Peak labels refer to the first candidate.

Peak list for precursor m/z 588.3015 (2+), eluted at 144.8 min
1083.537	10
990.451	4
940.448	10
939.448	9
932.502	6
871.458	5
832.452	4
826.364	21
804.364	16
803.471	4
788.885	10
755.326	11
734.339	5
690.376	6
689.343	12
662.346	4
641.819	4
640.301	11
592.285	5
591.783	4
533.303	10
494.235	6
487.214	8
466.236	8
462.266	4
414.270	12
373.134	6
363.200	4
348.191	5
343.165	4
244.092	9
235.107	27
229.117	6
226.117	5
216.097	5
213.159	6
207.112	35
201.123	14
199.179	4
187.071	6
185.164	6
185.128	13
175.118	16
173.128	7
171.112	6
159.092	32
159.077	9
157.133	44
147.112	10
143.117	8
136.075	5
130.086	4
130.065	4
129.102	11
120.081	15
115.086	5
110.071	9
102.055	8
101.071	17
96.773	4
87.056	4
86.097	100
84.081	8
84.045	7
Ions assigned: y1 +K = 147.11, y4 +PGI = 414.27, y6 +FE = 690.38, y7 +L = 803.47, y8 +E = 932.50, b2 +[Carbamidomethyl]-AD = 244.09, b3 +E = 373.13, y1-H2O = 129.10, y1-NH3 = 130.09, a1 = 101.07, a2 = 216.10, immonium E-H2O = 84.05, immonium K-NH3 = 84.08, immonium L/I = 86.10, immonium E = 102.06, immonium F = 120.08
Proposed peptide: [Carbamidomethyl]-ADELFEPGIK
Estimated probability: 0.55
Next best: AD[Carbamidomethyl]ELFEPGIK, 0.15
The doubt is over which residue is modified.
Measured neutral mass: 1174.588 Da

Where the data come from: The digestion used trypsin. These are HCD spectra acquired on Q Exactive.